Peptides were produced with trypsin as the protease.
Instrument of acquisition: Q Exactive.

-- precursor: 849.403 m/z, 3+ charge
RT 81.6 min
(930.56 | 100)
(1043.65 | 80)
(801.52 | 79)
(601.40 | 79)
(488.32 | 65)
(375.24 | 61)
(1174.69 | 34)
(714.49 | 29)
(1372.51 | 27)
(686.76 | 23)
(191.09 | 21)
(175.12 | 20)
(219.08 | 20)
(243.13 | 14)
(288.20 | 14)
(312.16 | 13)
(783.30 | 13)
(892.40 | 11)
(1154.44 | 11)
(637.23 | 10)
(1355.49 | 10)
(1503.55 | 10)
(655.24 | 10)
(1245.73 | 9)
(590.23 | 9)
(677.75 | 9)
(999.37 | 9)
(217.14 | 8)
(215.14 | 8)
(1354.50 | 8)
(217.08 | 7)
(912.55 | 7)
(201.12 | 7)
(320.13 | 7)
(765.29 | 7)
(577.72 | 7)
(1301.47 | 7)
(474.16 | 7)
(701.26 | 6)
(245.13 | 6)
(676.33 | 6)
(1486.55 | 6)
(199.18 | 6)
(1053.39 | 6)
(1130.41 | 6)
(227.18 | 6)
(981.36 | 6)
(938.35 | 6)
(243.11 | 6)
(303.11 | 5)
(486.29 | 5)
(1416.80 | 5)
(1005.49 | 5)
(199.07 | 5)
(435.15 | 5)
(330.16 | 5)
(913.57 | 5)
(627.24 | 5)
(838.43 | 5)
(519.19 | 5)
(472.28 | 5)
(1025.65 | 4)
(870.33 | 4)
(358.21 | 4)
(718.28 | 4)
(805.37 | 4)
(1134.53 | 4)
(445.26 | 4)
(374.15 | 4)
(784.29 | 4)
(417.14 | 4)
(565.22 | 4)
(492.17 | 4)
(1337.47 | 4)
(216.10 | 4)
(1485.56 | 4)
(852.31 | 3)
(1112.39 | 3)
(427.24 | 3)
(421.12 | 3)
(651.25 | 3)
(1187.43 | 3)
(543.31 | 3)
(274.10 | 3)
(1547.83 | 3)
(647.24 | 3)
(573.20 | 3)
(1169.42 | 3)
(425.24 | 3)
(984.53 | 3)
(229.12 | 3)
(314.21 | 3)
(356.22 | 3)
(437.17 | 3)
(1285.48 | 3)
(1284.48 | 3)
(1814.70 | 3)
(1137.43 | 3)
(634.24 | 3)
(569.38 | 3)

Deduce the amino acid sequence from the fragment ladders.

The 3+ precursor ion, m/z 849.403, has neutral mass 2545.187 Da.

The y ladder begins at 19.018 (water plus a proton) and is read from the C-terminus:
y1 175.12: +156.10 = R
y2 288.20: +113.08 = L/I
y3 375.24: +87.04 = S
y4 488.32: +113.08 = L/I
y5 601.40: +113.08 = L/I
y6 714.49: +113.09 = L/I
y7 801.52: +87.03 = S
y8 930.56: +129.04 = E
y9 1043.65: +113.09 = L/I
y10 1174.69: +131.04 = M
y11 1245.73: +71.04 = A
y13 1416.80: +171.07 = tentatively G + N, order unknown
y14 1547.83: +131.03 = M
Beyond the last y ion, up to the whole peptide (MH+): 998.36 = a stretch that the mass alone does not identify

b series, N-terminal residue first, counted from a proton (1.007):
b2 219.08: +218.07 = tentatively A + M(+15.99), or M + S, order unknown
b3 320.13: +101.05 = T
b4 435.15: +115.02 = D
b5 492.17: +57.02 = G
b6 655.24: +163.07 = Y
b7 783.30: +128.06 = Q
b8 870.33: +87.03 = S
b9 999.37: +129.04 = E
b10 1130.41: +131.04 = M
b11 1187.43: +57.02 = G
b12 1301.47: +114.04 = N
b13 1372.51: +71.04 = A
b14 1503.55: +131.04 = M

What the steps support is <218.07>TDGYQSEMGNAMLESLLLSLR; they leave the rest open. Mass does not tell L from I, so L stands for either.

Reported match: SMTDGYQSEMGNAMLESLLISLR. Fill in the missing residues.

218.07 = SM (calculated 218.073)
Total: 2545.186 Da calculated, 2545.187 Da from the precursor.

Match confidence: near certain, 99%
Ion assignments: 175.12: y1; 288.20: y2; 375.24: y3; 488.32: y4; 601.40: y5; 714.49: y6; 801.52: y7; 930.56: y8; 1043.65: y9; 1174.69: y10; 1245.73: y11; 1416.80: y13; 1547.83: y14; 219.08: b2; 320.13: b3; 435.15: b4; 492.17: b5; 655.24: b6; 783.30: b7; 870.33: b8; 999.37: b9; 1130.41: b10; 1187.43: b11; 1301.47: b12; 1372.51: b13; 1503.55: b14; 358.21: y3-NH3; 912.55: y8-H2O; 417.14: b4-H2O; 474.16: b5-H2O; 637.23: b6-H2O; 765.29: b7-H2O; 852.31: b8-H2O; 981.36: b9-H2O; 1169.42: b11-H2O; 1354.50: b13-H2O; 1355.49: b13-NH3; 1485.56: b14-H2O; 1814.70: b17-H2O; 191.09: a2; 627.24: a6; 199.07: internal TD-H2O; 199.18: internal LL-CO; 201.12: internal SL; 215.14: internal LE-CO; 216.10: internal QS; 217.08: internal TD; 217.14: internal ML-CO; 227.18: internal LL; 243.11: internal GNA; 243.13: internal LE; 245.13: internal ML; 274.10: internal TDG; 303.11: internal MGN; 312.16: internal LES-H2O; 314.21: internal SLL; 330.16: internal LES; 374.15: internal MGNA; 437.17: internal TDGY; 784.29: b7 M+1; 913.57: y8-H2O M+1; 1486.55: b14-H2O M+1